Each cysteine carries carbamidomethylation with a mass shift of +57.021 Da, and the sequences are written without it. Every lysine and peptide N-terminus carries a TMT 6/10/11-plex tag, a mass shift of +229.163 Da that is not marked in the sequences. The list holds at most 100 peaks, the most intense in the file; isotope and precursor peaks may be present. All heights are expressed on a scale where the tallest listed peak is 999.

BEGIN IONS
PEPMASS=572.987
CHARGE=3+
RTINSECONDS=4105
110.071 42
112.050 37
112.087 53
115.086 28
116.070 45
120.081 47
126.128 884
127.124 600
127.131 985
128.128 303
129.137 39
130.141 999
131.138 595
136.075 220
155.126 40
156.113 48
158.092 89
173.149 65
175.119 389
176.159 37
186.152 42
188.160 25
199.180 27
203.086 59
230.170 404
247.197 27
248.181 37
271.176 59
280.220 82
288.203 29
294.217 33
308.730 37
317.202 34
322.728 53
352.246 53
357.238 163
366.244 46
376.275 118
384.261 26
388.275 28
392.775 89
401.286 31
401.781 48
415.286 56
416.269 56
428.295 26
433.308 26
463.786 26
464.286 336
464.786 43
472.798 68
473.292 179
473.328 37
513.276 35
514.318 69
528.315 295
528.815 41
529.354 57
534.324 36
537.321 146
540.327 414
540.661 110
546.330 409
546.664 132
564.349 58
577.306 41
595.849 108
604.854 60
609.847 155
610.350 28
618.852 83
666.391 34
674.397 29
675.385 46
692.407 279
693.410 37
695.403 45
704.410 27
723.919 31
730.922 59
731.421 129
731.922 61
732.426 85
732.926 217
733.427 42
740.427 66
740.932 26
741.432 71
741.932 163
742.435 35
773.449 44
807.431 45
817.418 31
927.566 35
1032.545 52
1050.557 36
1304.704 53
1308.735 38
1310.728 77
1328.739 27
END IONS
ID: KGS[Phospho]VDQYLLR, 0.99
PTMs: phosphorylation on S3 | Calculated mass: 1715.9377 Da | Bond coverage: 8 of 9 | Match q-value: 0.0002 | From protein: E3 ubiquitin-protein ligase RNF169 (RNF169, Q8NCN4) | Position in protein: 691-700 | Species: Homo sapiens | Order not fixed by the main ion series: S3-V4
What each peak is: 112.087 (imm. R-NH3), 126.128 (tag reporter), 127.124 (tag reporter), 127.131 (tag reporter), 128.128 (tag reporter), 129.137 (tag reporter), 130.141 (tag reporter), 131.138 (tag reporter), 136.075 (imm. Y), 158.092 (y1-NH3), 175.119 (y1), 230.170 (whole tag), 271.176 (y2-NH3), 288.203 (y2), 294.217 (b1++), 322.728 (b2++), 357.238 (b3-H3PO4++), 384.261 (y3-NH3), 401.286 (y3), 464.286 (b5-H3PO4++), 464.786 (b5-H3PO4++ isotope), 513.276 (b5++), 528.315 (b6-H3PO4++), 528.815 (b6-H3PO4++ isotope), 540.327 (precursor-H3PO4+++), 540.661 (precursor-H3PO4+++ isotope), 564.349 (y4), 577.306 (b6++), 609.847 (b7-H3PO4++), 610.350 (b7-H3PO4++ isotope), 666.391 (b8-H3PO4++), 675.385 (y5-NH3), 692.407 (y5), 693.410 (y5 isotope), 807.431 (y6), 927.566 (b5-H3PO4), 1032.545 (y9-H3PO4)

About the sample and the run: Sample species: Homo sapiens. Protease: trypsin. Instrument of acquisition: Q Exactive.